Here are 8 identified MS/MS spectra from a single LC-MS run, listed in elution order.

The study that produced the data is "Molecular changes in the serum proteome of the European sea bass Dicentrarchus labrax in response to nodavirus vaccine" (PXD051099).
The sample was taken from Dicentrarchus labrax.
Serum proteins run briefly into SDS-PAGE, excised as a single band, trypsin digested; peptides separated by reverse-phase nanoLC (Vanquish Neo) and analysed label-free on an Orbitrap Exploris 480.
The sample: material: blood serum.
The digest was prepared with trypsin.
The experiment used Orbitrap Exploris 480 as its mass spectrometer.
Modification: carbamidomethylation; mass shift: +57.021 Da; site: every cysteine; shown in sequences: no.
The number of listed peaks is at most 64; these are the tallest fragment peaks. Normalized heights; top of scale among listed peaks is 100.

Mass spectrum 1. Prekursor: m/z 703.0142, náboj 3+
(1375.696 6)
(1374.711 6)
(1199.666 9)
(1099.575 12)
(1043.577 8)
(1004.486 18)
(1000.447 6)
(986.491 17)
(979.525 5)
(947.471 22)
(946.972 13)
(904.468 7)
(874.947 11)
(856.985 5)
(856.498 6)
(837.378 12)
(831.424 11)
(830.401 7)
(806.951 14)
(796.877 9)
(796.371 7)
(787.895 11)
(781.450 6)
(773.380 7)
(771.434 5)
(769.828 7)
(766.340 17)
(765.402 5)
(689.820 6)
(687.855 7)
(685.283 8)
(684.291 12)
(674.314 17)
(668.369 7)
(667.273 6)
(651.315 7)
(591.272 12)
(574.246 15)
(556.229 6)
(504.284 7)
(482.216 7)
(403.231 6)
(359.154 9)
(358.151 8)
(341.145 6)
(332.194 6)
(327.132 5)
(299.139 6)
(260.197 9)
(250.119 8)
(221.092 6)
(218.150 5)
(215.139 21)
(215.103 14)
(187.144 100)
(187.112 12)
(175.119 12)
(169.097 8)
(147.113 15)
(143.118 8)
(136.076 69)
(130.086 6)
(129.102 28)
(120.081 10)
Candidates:
1) VDGSSSSISWEESRSPGVLK (prob. 90%)
Interpreted peaks:
(1375.696 6) = ?
(1374.711 6) = y12
(1199.666 9) = ?
(1099.575 12) = ?
(1043.577 8) = ?
(1004.486 18) = y19++
(1000.447 6) = ?
(986.491 17) = ?
(979.525 5) = ?
(947.471 22) = y18++ 13C
(946.972 13) = y18++
(904.468 7) = ?
(874.947 11) = y16++
(856.985 5) = ?
(856.498 6) = ?
(837.378 12) = b16-H2O++
(831.424 11) = y15++
(830.401 7) = ?
(806.951 14) = ?
(796.877 9) = ?
(796.371 7) = ?
(787.895 11) = ?
(781.450 6) = ?
(773.380 7) = ?
(771.434 5) = ?
(769.828 7) = ?
(766.340 17) = ?
(765.402 5) = ?
(689.820 6) = ?
(687.855 7) = y12++
(685.283 8) = ?
(684.291 12) = ?
(674.314 17) = ?
(668.369 7) = ?
(667.273 6) = ?
(651.315 7) = ?
(591.272 12) = ?
(574.246 15) = ?
(556.229 6) = ?
(504.284 7) = ?
(482.216 7) = ?
(403.231 6) = ?
(359.154 9) = b4
(358.151 8) = ?
(341.145 6) = b4-H2O
(332.194 6) = ?
(327.132 5) = ?
(299.139 6) = ?
(260.197 9) = y2
(250.119 8) = ?
(221.092 6) = ?
(218.150 5) = ?
(215.139 21) = ?
(215.103 14) = b2
(187.144 100) = ?
(187.112 12) = ?
(175.119 12) = ?
(169.097 8) = ?
(147.113 15) = y1
(143.118 8) = ?
(136.076 69) = ?
(130.086 6) = y1-NH3
(129.102 28) = y1-H2O
(120.081 10) = ?

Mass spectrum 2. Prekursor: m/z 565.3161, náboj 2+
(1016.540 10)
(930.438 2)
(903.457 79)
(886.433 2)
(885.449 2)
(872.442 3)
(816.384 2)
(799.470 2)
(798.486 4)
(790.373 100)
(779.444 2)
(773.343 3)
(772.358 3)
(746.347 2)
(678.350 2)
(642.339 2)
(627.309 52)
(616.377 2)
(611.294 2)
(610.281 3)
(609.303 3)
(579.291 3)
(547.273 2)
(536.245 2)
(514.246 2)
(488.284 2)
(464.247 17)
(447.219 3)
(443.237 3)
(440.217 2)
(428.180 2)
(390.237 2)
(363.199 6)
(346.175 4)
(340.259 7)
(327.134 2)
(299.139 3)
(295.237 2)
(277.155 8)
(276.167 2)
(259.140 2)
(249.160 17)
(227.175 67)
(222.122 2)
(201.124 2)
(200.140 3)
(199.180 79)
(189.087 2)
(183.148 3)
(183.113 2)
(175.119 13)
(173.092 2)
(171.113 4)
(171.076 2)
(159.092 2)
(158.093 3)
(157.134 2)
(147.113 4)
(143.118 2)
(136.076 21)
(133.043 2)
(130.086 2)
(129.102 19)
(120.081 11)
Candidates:
1) LLIYYTSTR (prob. 99%)
Interpreted peaks:
(1016.540 10) = y8
(930.438 2) = ?
(903.457 79) = y7
(886.433 2) = y7-NH3
(885.449 2) = y7-H2O
(872.442 3) = ?
(816.384 2) = ?
(799.470 2) = ?
(798.486 4) = ?
(790.373 100) = y6
(779.444 2) = ?
(773.343 3) = y6-NH3
(772.358 3) = y6-H2O
(746.347 2) = ?
(678.350 2) = ?
(642.339 2) = ?
(627.309 52) = y5
(616.377 2) = ?
(611.294 2) = ?
(610.281 3) = y5-NH3
(609.303 3) = y5-H2O
(579.291 3) = ?
(547.273 2) = ?
(536.245 2) = ?
(514.246 2) = ?
(488.284 2) = ?
(464.247 17) = y4
(447.219 3) = y4-NH3
(443.237 3) = ?
(440.217 2) = IYY internal
(428.180 2) = YYT internal
(390.237 2) = LIY internal
(363.199 6) = y3
(346.175 4) = y3-NH3
(340.259 7) = b3
(327.134 2) = YY internal
(299.139 3) = YY-CO internal
(295.237 2) = ?
(277.155 8) = IY internal
(276.167 2) = y2
(259.140 2) = y2-NH3
(249.160 17) = IY-CO internal
(227.175 67) = b2
(222.122 2) = ?
(201.124 2) = ?
(200.140 3) = ?
(199.180 79) = a2
(189.087 2) = TS internal
(183.148 3) = ?
(183.113 2) = ?
(175.119 13) = y1
(173.092 2) = ?
(171.113 4) = ?
(171.076 2) = TS-H2O internal
(159.092 2) = ?
(158.093 3) = y1-NH3
(157.134 2) = ?
(147.113 4) = ?
(143.118 2) = ?
(136.076 21) = immonium Y
(133.043 2) = ?
(130.086 2) = ?
(129.102 19) = ?
(120.081 11) = ?

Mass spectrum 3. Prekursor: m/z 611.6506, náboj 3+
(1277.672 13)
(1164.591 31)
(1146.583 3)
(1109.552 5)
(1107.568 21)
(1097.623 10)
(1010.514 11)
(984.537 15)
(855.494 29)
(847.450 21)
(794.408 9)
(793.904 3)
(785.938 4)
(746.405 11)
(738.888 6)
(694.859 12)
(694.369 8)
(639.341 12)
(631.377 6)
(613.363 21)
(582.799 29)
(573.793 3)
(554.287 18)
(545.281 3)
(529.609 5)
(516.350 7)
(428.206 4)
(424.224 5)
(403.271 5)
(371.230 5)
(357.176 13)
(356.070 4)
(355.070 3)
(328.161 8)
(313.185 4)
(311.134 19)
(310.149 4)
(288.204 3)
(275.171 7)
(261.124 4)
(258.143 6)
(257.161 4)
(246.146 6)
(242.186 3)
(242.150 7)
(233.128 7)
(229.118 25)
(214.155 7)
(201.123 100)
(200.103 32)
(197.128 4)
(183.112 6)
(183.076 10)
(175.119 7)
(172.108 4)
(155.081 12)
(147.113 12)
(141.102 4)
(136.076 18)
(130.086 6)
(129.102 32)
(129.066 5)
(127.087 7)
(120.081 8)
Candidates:
1) DLQAQLGPYTDDLKQK (prob. 99%)
Interpreted peaks:
(1277.672 13) = y11
(1164.591 31) = y10
(1146.583 3) = y10-H2O
(1109.552 5) = ?
(1107.568 21) = y9
(1097.623 10) = ?
(1010.514 11) = y8
(984.537 15) = ?
(855.494 29) = ?
(847.450 21) = y7
(794.408 9) = y14-NH3++
(793.904 3) = y14-H2O++
(785.938 4) = ?
(746.405 11) = y6
(738.888 6) = y13++
(694.859 12) = y12-NH3++
(694.369 8) = y12-H2O++
(639.341 12) = y11++
(631.377 6) = y5
(613.363 21) = y5-H2O
(582.799 29) = y10++
(573.793 3) = y10-H2O++
(554.287 18) = y9++
(545.281 3) = y9-H2O++
(529.609 5) = ?
(516.350 7) = y4
(428.206 4) = ?
(424.224 5) = ?
(403.271 5) = ?
(371.230 5) = ?
(357.176 13) = b3
(356.070 4) = ?
(355.070 3) = ?
(328.161 8) = QAQ internal
(313.185 4) = LQA internal
(311.134 19) = ?
(310.149 4) = ?
(288.204 3) = ?
(275.171 7) = y2
(261.124 4) = PY internal
(258.143 6) = y2-NH3
(257.161 4) = y2-H2O
(246.146 6) = ?
(242.186 3) = LK internal
(242.150 7) = LQ internal
(233.128 7) = PY-CO internal
(229.118 25) = b2
(214.155 7) = LQ-CO internal
(201.123 100) = a2
(200.103 32) = QA internal
(197.128 4) = ?
(183.112 6) = ?
(183.076 10) = ?
(175.119 7) = ?
(172.108 4) = QA-CO internal
(155.081 12) = GP internal
(147.113 12) = y1
(141.102 4) = ?
(136.076 18) = immonium Y
(130.086 6) = y1-NH3
(129.102 32) = y1-H2O
(129.066 5) = ?
(127.087 7) = GP-CO internal
(120.081 8) = ?

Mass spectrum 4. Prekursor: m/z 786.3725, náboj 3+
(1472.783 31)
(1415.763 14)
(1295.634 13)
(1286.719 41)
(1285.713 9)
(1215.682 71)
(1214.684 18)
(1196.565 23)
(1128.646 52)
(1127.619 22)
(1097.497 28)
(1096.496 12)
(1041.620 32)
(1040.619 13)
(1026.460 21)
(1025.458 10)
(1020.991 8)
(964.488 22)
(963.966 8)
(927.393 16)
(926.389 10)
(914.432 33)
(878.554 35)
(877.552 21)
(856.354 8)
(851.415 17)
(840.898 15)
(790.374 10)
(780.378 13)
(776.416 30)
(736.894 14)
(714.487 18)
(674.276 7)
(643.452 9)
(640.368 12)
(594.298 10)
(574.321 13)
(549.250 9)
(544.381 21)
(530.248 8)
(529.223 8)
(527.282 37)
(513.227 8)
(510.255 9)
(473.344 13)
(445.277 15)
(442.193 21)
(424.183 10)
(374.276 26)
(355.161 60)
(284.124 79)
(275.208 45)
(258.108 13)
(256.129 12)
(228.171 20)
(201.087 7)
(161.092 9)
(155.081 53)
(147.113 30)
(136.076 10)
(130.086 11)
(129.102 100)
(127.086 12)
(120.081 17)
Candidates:
1) TSQNVFTSGGNHYLAWYQQR (prob. 90%)
Interpreted peaks:
(1472.783 31) = ?
(1415.763 14) = ?
(1295.634 13) = ?
(1286.719 41) = ?
(1285.713 9) = ?
(1215.682 71) = ?
(1214.684 18) = ?
(1196.565 23) = ?
(1128.646 52) = ?
(1127.619 22) = ?
(1097.497 28) = ?
(1096.496 12) = ?
(1041.620 32) = ?
(1040.619 13) = ?
(1026.460 21) = ?
(1025.458 10) = ?
(1020.991 8) = y17++
(964.488 22) = ?
(963.966 8) = y16++
(927.393 16) = ?
(926.389 10) = ?
(914.432 33) = y15++
(878.554 35) = ?
(877.552 21) = ?
(856.354 8) = ?
(851.415 17) = y6
(840.898 15) = y14++
(790.374 10) = y13++
(780.378 13) = y5
(776.416 30) = ?
(736.894 14) = ?
(714.487 18) = ?
(674.276 7) = ?
(643.452 9) = ?
(640.368 12) = ?
(594.298 10) = y4
(574.321 13) = ?
(549.250 9) = ?
(544.381 21) = ?
(530.248 8) = ?
(529.223 8) = ?
(527.282 37) = ?
(513.227 8) = b5-NH3
(510.255 9) = ?
(473.344 13) = ?
(445.277 15) = ?
(442.193 21) = ?
(424.183 10) = ?
(374.276 26) = ?
(355.161 60) = ?
(284.124 79) = ?
(275.208 45) = ?
(258.108 13) = ?
(256.129 12) = ?
(228.171 20) = ?
(201.087 7) = ?
(161.092 9) = a2
(155.081 53) = ?
(147.113 30) = ?
(136.076 10) = immonium Y
(130.086 11) = ?
(129.102 100) = ?
(127.086 12) = ?
(120.081 17) = immonium F

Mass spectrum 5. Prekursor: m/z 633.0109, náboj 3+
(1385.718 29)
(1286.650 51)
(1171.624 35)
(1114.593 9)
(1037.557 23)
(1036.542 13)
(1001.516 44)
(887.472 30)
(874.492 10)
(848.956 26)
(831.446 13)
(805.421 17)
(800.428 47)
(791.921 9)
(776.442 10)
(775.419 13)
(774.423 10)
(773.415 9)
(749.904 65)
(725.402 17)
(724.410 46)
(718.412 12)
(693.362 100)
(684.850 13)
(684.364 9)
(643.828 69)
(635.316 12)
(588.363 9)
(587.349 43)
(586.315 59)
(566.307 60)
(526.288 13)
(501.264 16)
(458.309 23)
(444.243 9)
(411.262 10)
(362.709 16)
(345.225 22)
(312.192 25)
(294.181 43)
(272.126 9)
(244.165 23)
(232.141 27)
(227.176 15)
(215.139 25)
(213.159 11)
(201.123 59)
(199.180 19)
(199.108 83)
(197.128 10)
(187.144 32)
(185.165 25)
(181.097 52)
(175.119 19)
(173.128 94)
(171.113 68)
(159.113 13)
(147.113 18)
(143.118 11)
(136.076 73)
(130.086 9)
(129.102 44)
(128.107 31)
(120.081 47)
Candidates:
1) VTPTIVDGLNYHEILGR (prob. 99%)
Interpreted peaks:
(1385.718 29) = y12
(1286.650 51) = y11
(1171.624 35) = y10
(1114.593 9) = y9
(1037.557 23) = ?
(1036.542 13) = ?
(1001.516 44) = y8
(887.472 30) = y7
(874.492 10) = ?
(848.956 26) = y15++
(831.446 13) = ?
(805.421 17) = ?
(800.428 47) = y14++
(791.921 9) = y14-NH3++
(776.442 10) = ?
(775.419 13) = ?
(774.423 10) = ?
(773.415 9) = ?
(749.904 65) = y13++
(725.402 17) = ?
(724.410 46) = y6
(718.412 12) = ?
(693.362 100) = y12++
(684.850 13) = y12-NH3++
(684.364 9) = y12-H2O++
(643.828 69) = y11++
(635.316 12) = y11-NH3++
(588.363 9) = ?
(587.349 43) = y5
(586.315 59) = y10++
(566.307 60) = y15+++
(526.288 13) = PTIVD internal
(501.264 16) = y8++
(458.309 23) = y4
(444.243 9) = y7++
(411.262 10) = PTIV internal
(362.709 16) = y6++
(345.225 22) = y3
(312.192 25) = PTI internal
(294.181 43) = y5++
(272.126 9) = VDG internal
(244.165 23) = ?
(232.141 27) = y2
(227.176 15) = IL internal
(215.139 25) = TI internal
(213.159 11) = IV internal
(201.123 59) = b2
(199.180 19) = IL-CO internal
(199.108 83) = TP internal
(197.128 10) = TI-H2O internal
(187.144 32) = TI-CO internal
(185.165 25) = IV-CO internal
(181.097 52) = TP-H2O internal
(175.119 19) = y1
(173.128 94) = a2
(171.113 68) = GL internal
(159.113 13) = ?
(147.113 18) = ?
(143.118 11) = GL-CO internal
(136.076 73) = immonium Y
(130.086 9) = ?
(129.102 44) = ?
(128.107 31) = ?
(120.081 47) = ?

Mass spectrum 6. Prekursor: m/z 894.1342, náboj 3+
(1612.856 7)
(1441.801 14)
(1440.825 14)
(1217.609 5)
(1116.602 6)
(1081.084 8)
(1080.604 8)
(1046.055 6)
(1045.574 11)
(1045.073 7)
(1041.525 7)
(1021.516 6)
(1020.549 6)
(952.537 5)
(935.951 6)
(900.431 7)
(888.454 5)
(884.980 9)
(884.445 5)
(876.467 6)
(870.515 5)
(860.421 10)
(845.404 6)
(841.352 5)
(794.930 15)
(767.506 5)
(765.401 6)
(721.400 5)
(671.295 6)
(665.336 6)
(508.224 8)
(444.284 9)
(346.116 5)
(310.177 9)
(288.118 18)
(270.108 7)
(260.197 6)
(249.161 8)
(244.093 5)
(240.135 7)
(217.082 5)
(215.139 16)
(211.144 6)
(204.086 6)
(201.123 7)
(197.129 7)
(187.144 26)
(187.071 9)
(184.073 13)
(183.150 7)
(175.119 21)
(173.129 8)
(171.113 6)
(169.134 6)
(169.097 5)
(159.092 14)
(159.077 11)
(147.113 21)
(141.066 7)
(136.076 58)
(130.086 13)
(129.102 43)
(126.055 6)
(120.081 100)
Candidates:
1) TGFGSAAGEYWLGLENLFHLTLRK (prob. 90%)
Interpreted peaks:
(1612.856 7) = ?
(1441.801 14) = ?
(1440.825 14) = y12
(1217.609 5) = ?
(1116.602 6) = ?
(1081.084 8) = ?
(1080.604 8) = y18++
(1046.055 6) = ?
(1045.574 11) = y17++ 13C
(1045.073 7) = y17++
(1041.525 7) = ?
(1021.516 6) = ?
(1020.549 6) = ?
(952.537 5) = ?
(935.951 6) = ?
(900.431 7) = ?
(888.454 5) = prec-NH3+++
(884.980 9) = ?
(884.445 5) = ?
(876.467 6) = ?
(870.515 5) = y14++
(860.421 10) = ?
(845.404 6) = ?
(841.352 5) = ?
(794.930 15) = ?
(767.506 5) = ?
(765.401 6) = ?
(721.400 5) = ?
(671.295 6) = ?
(665.336 6) = ?
(508.224 8) = ?
(444.284 9) = ?
(346.116 5) = ?
(310.177 9) = ?
(288.118 18) = ?
(270.108 7) = ?
(260.197 6) = ?
(249.161 8) = ?
(244.093 5) = ?
(240.135 7) = ?
(217.082 5) = ?
(215.139 16) = ?
(211.144 6) = ?
(204.086 6) = ?
(201.123 7) = ?
(197.129 7) = ?
(187.144 26) = ?
(187.071 9) = ?
(184.073 13) = ?
(183.150 7) = ?
(175.119 21) = ?
(173.129 8) = ?
(171.113 6) = ?
(169.134 6) = ?
(169.097 5) = ?
(159.092 14) = immonium W
(159.077 11) = b2
(147.113 21) = y1
(141.066 7) = b2-H2O
(136.076 58) = immonium Y
(130.086 13) = y1-NH3
(129.102 43) = y1-H2O
(126.055 6) = ?
(120.081 100) = immonium F

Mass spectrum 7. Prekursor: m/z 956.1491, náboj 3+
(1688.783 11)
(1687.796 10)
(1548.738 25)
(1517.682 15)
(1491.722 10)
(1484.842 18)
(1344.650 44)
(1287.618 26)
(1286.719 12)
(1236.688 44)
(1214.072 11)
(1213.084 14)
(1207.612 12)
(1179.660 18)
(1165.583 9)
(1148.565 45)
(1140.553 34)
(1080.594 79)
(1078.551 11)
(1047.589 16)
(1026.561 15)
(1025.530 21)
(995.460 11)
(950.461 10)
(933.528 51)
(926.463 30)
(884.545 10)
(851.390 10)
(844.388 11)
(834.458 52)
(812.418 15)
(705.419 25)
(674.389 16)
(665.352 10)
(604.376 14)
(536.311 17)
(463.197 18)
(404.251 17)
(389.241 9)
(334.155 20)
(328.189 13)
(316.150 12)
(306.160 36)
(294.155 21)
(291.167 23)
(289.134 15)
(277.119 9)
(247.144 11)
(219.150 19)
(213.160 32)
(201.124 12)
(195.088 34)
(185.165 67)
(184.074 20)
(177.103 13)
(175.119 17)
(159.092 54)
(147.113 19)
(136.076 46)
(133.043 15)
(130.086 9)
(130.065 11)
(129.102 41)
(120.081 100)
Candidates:
1) WFEVSPHEAGFTELGVFVETSLLGSK (prob. 99%)
Interpreted peaks:
(1688.783 11) = ?
(1687.796 10) = b15
(1548.738 25) = ?
(1517.682 15) = b13
(1491.722 10) = ?
(1484.842 18) = ?
(1344.650 44) = ?
(1287.618 26) = ?
(1286.719 12) = ?
(1236.688 44) = y12
(1214.072 11) = ?
(1213.084 14) = ?
(1207.612 12) = ?
(1179.660 18) = y11
(1165.583 9) = ?
(1148.565 45) = ?
(1140.553 34) = ?
(1080.594 79) = y10
(1078.551 11) = ?
(1047.589 16) = ?
(1026.561 15) = ?
(1025.530 21) = ?
(995.460 11) = ?
(950.461 10) = prec-NH3+++
(933.528 51) = y9
(926.463 30) = ?
(884.545 10) = ?
(851.390 10) = ?
(844.388 11) = b15++
(834.458 52) = y8
(812.418 15) = ?
(705.419 25) = y7
(674.389 16) = ?
(665.352 10) = ?
(604.376 14) = y6
(536.311 17) = ?
(463.197 18) = b3
(404.251 17) = y4
(389.241 9) = ?
(334.155 20) = b2
(328.189 13) = ?
(316.150 12) = b2-H2O
(306.160 36) = a2
(294.155 21) = ?
(291.167 23) = y3
(289.134 15) = ?
(277.119 9) = FE internal
(247.144 11) = VF internal
(219.150 19) = VF-CO internal
(213.160 32) = ?
(201.124 12) = SL internal
(195.088 34) = ?
(185.165 67) = ?
(184.074 20) = ?
(177.103 13) = ?
(175.119 17) = ?
(159.092 54) = immonium W
(147.113 19) = y1
(136.076 46) = ?
(133.043 15) = ?
(130.086 9) = y1-NH3
(130.065 11) = ?
(129.102 41) = y1-H2O
(120.081 100) = immonium F

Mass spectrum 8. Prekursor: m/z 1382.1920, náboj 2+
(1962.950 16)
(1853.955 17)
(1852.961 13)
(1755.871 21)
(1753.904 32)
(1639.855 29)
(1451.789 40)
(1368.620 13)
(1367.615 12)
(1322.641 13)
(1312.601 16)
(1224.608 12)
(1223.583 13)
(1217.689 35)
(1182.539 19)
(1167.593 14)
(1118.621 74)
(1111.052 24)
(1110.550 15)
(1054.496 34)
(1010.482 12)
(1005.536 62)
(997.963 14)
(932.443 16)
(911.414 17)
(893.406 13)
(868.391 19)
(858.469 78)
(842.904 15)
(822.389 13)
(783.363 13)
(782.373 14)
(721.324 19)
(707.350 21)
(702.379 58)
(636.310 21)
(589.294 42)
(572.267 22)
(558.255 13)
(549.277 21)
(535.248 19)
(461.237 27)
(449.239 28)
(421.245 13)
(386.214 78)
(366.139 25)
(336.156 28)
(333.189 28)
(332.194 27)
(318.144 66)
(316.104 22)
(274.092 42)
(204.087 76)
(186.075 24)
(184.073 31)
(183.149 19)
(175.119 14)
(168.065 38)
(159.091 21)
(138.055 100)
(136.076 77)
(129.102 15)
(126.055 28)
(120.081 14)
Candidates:
1) ATYLFGEEVNGMAYVLFGVIQEGQK (prob. 99%)
Interpreted peaks:
(1962.950 16) = b18
(1853.955 17) = y17 13C
(1852.961 13) = y17
(1755.871 21) = ?
(1753.904 32) = y16
(1639.855 29) = y15
(1451.789 40) = y13
(1368.620 13) = ?
(1367.615 12) = ?
(1322.641 13) = ?
(1312.601 16) = b12
(1224.608 12) = ?
(1223.583 13) = ?
(1217.689 35) = y11
(1182.539 19) = ?
(1167.593 14) = ?
(1118.621 74) = y10
(1111.052 24) = ?
(1110.550 15) = ?
(1054.496 34) = ?
(1010.482 12) = b9
(1005.536 62) = y9
(997.963 14) = ?
(932.443 16) = ?
(911.414 17) = b8
(893.406 13) = b8-H2O
(868.391 19) = ?
(858.469 78) = y8
(842.904 15) = ?
(822.389 13) = ?
(783.363 13) = ?
(782.373 14) = b7
(721.324 19) = ?
(707.350 21) = ?
(702.379 58) = y6
(636.310 21) = ?
(589.294 42) = y5
(572.267 22) = y5-NH3
(558.255 13) = ?
(549.277 21) = ?
(535.248 19) = ?
(461.237 27) = y4
(449.239 28) = b4
(421.245 13) = a4
(386.214 78) = ?
(366.139 25) = ?
(336.156 28) = b3
(333.189 28) = ?
(332.194 27) = y3
(318.144 66) = b3-H2O
(316.104 22) = ?
(274.092 42) = ?
(204.087 76) = ?
(186.075 24) = ?
(184.073 31) = ?
(183.149 19) = ?
(175.119 14) = ?
(168.065 38) = ?
(159.091 21) = ?
(138.055 100) = ?
(136.076 77) = immonium Y
(129.102 15) = y1-H2O
(126.055 28) = ?
(120.081 14) = immonium F